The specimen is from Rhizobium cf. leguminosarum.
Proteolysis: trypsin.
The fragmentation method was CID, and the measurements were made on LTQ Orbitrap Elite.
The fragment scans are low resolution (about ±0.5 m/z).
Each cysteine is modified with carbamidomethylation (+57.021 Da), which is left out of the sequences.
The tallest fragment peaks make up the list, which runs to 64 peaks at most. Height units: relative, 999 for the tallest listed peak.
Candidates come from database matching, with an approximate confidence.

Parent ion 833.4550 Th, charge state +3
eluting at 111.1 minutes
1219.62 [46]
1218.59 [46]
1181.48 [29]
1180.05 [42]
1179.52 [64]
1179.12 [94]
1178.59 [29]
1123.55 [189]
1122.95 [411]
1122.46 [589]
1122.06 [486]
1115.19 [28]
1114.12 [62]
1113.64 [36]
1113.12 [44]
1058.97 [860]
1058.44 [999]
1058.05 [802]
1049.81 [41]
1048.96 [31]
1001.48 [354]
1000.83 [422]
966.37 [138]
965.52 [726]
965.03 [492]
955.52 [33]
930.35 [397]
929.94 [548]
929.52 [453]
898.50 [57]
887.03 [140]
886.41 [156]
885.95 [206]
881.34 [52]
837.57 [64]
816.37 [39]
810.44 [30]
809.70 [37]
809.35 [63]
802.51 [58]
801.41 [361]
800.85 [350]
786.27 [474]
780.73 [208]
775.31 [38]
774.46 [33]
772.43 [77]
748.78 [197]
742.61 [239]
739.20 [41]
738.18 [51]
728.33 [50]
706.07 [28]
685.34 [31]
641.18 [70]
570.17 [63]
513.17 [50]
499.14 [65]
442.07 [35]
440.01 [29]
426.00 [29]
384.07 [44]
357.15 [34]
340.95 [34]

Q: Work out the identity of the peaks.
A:
* 685.34 = y6
* 816.37 = y7 +M
* 1218.59 = y11
* 772.43 = y14++ +LLV
* 801.41 = y15++ +G
* 885.95 = y17++ +VA
* 929.94 = y18++ +S
* 965.52 = y19++ +A
* 1000.83 = y20++ +A
* 1058.44 = y21++ +D
* 1122.46 = y22++ +Q
* 748.78 = y22+++
* 1179.12 = y23++ +L
* 786.27 = y23+++
* 499.14 = b5
* 570.17 = b6 +A
* 728.33 = b8 +AS
* 898.50 = b10 +VA
* 955.52 = b11 +G
* 809.35 = b9-H2O

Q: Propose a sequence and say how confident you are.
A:
1. AALQDAASVAGLLVTTEAMIAEKPK: 99%

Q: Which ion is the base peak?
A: The peak at m/z 1058.44 belongs to y21++, i.e. the last 21 residues (DAASVAGLLVTTEAMIAEKPK), charge 2+.